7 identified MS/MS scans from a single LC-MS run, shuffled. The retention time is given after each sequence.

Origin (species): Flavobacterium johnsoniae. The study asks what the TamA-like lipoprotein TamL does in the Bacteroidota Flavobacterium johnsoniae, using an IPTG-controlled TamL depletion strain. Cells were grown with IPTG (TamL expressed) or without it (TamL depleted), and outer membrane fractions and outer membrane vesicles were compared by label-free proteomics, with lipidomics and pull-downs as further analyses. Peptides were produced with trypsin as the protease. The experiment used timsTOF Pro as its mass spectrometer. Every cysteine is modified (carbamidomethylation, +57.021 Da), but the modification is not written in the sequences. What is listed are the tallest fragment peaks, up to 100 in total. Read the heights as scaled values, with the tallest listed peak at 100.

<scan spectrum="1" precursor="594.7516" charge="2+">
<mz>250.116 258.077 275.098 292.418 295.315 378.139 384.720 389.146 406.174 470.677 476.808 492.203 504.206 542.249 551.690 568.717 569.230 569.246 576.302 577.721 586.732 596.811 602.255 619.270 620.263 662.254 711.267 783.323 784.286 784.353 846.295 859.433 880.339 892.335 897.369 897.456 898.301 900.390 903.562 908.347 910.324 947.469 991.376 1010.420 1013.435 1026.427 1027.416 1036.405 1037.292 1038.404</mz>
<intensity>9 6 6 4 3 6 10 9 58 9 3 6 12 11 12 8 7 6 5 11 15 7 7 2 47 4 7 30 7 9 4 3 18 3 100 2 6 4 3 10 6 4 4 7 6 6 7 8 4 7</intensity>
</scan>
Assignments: 275.10 -> b2-NH3; 389.15 -> b3-NH3; 406.17 -> b3; 492.20 -> y4; 504.21 -> y8-H2O 2+; 569.23 -> b4; 602.26 -> y5-H2O; 620.26 -> y5; 783.32 -> y6; 880.34 -> y7-NH3; 897.37 -> y7; 910.32 -> b7-NH3
Proposed sequence: YQNYQN[Deamidated]DSR
Assignment confidence: 85%
RT: 8.4 min

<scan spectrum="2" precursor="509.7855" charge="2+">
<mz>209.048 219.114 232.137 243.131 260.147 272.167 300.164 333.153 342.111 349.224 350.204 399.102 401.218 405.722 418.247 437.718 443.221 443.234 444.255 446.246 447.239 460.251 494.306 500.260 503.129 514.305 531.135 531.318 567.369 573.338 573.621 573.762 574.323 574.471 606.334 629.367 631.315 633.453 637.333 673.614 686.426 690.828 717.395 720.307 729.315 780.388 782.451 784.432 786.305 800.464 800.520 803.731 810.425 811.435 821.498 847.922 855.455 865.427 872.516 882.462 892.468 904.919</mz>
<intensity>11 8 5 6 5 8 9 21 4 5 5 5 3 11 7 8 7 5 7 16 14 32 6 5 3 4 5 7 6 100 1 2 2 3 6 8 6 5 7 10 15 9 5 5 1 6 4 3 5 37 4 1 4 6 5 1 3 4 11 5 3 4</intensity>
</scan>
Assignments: 219.11 -> b2; 232.14 -> y2; 333.15 -> b3; 418.25 -> a4; 443.22 -> y4-NH3; 446.25 -> b4; 460.25 -> y4; 573.34 -> y5; 686.43 -> y6; 782.45 -> y7-H2O; 800.46 -> y7
Proposed sequence: FANILIDGR
Assignment confidence: 98%
RT: 77.1 min

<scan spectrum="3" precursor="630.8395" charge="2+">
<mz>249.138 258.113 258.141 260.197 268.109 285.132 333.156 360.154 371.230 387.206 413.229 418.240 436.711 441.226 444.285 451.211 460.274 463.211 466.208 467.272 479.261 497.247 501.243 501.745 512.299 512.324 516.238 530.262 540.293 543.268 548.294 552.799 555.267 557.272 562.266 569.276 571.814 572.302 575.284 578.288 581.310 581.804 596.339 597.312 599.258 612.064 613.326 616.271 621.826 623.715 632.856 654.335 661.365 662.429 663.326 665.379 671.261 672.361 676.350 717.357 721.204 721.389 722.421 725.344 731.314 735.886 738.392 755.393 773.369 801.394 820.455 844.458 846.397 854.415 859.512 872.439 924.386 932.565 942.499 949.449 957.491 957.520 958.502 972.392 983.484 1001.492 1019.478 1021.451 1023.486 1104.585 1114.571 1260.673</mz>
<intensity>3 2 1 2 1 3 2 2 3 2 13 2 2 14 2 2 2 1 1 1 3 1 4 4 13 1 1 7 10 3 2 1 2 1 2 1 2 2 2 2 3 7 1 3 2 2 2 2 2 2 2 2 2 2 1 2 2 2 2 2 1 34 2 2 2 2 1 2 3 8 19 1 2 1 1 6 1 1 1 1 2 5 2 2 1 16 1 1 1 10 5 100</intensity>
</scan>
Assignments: 260.20 -> y2; 333.16 -> internal GGFA; 371.23 -> y3-H2O; 413.23 -> a4; 441.23 -> b4; 460.27 -> y4; 479.26 -> y9 2+; 501.24 -> b10 2+; 501.75 -> b10 2+ isotope; 512.30 -> a5; 540.29 -> b5; 552.80 -> y10 2+; 572.30 -> y11-H2O 2+; 581.31 -> y11 2+; 597.31 -> b6; 621.83 -> prec-H2O 2+; 654.34 -> b7; 721.39 -> y7; 801.39 -> b8; 820.46 -> y8; 854.42 -> b9-H2O; 872.44 -> b9; 957.52 -> y9; 983.48 -> b10-H2O; 1001.49 -> b10; 1104.59 -> y10; 1114.57 -> b11; 1260.67 -> prec
Proposed sequence: VGFHVGGFAEIK
Assignment confidence: 99%
RT: 71.4 min

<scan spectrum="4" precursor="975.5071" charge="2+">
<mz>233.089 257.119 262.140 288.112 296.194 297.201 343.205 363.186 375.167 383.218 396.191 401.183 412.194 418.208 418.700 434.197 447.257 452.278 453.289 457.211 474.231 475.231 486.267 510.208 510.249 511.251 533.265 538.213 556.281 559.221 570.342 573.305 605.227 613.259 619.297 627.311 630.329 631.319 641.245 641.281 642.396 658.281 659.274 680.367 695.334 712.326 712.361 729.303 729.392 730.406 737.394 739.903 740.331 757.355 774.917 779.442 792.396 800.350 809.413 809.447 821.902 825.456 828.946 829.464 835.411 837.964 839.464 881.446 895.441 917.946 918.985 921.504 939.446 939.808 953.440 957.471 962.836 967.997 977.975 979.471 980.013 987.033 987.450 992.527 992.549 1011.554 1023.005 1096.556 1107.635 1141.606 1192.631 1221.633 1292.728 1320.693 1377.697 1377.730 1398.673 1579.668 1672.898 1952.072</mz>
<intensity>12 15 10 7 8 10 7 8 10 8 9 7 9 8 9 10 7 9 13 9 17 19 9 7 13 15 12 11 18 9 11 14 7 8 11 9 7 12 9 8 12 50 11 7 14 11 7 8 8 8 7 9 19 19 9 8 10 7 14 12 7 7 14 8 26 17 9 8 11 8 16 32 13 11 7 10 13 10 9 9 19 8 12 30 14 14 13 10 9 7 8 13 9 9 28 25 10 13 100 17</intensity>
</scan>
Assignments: 375.17 -> b3; 457.21 -> b4-NH3; 474.23 -> b4; 510.25 -> y4; 556.28 -> b5-NH3; 573.31 -> b5; 630.33 -> b6; 680.37 -> y6; 712.36 -> b7-NH3; 729.39 -> b7; 921.50 -> y8; 1221.63 -> y10; 1320.69 -> y11; 1377.73 -> y12; 1672.90 -> y15
Proposed sequence: NYPVVGVNWIQAVEFSK
Assignment confidence: 99%
RT: 79.3 min

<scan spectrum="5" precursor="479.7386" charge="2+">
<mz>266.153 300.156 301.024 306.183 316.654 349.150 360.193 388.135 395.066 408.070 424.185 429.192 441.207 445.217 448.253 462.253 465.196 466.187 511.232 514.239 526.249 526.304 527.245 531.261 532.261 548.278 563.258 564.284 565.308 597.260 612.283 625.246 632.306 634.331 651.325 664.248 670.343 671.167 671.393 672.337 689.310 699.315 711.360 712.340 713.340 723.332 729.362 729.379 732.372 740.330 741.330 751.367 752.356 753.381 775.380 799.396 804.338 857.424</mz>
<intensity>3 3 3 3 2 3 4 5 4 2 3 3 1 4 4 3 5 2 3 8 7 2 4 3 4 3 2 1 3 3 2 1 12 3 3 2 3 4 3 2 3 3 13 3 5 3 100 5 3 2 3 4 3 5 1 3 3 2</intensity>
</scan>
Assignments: 316.65 -> y7 2+; 360.19 -> y4; 441.21 -> internal PTGNA; 514.24 -> y6-NH3; 531.26 -> y6; 632.31 -> y7; 711.36 -> y8-H2O; 712.34 -> y8-NH3; 729.36 -> y8; 857.42 -> y9
Proposed sequence: TQPTGNAGGR
Assignment confidence: 98%
RT: 42.0 min

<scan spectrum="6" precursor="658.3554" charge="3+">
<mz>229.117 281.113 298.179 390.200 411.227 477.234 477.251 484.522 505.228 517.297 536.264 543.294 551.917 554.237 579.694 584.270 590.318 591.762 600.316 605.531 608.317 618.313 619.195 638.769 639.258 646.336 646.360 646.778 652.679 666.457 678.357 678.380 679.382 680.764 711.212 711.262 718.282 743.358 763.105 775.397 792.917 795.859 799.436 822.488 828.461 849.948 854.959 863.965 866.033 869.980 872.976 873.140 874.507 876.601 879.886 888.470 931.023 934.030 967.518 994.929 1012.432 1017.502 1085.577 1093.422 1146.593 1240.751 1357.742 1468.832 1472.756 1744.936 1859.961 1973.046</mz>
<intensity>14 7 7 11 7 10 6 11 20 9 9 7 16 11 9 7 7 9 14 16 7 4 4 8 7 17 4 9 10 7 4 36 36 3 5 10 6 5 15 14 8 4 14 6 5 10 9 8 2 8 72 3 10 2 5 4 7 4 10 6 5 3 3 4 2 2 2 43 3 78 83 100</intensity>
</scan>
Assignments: 229.12 -> b2; 390.20 -> internal FEL; 477.23 -> a4; 505.23 -> b4; 517.30 -> y4; 543.29 -> b9 2+; 590.32 -> a5; 618.31 -> b5; 646.34 -> y5; 652.68 -> prec-NH3 3+; 678.38 -> y11 2+; 775.40 -> y6; 792.92 -> b13 2+; 799.44 -> y13 2+; 828.46 -> b7; 863.97 -> y14-H2O 2+; 872.98 -> y14 2+; 888.47 -> y7; 1017.50 -> y8; 1085.58 -> b9; 1468.83 -> y12; 1744.94 -> y14; 1859.96 -> y15; 1973.05 -> prec
Proposed sequence: LDFELPIKELEEQLEK
Assignment confidence: 99%
RT: 81.9 min

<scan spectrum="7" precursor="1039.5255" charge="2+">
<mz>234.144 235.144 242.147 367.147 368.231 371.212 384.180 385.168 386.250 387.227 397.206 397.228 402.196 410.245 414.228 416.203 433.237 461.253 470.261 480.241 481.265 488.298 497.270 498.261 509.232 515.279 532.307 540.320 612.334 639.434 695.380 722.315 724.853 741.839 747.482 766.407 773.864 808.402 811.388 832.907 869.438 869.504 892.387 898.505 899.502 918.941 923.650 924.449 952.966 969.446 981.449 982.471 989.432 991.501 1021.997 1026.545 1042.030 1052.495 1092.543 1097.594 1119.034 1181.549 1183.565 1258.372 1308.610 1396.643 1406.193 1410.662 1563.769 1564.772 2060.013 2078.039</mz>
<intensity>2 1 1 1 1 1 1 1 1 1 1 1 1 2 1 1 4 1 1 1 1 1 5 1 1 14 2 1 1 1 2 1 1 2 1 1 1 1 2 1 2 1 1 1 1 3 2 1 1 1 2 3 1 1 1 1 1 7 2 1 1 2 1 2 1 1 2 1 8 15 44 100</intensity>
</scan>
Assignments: 234.14 -> y2; 242.15 -> b2; 397.21 -> b4-NH3; 402.20 -> internal QTAT; 414.23 -> b4; 433.24 -> y4; 497.27 -> b5-H2O; 498.26 -> b5-NH3; 515.28 -> b5; 532.31 -> y5; 612.33 -> b6; 695.38 -> y6; 724.85 -> y14-H2O 2+; 766.41 -> b8-H2O; 773.86 -> y15-NH3 2+; 832.91 -> y16 2+; 918.94 -> y18 2+; 924.45 -> y8; 981.45 -> y9; 1026.55 -> b10; 1052.50 -> y10; 1097.59 -> b11; 1181.55 -> y11; 1563.77 -> y15; 2078.04 -> prec
Proposed sequence: IQTATPATLEAGNDYVAQSK
Assignment confidence: 99%
RT: 78.4 min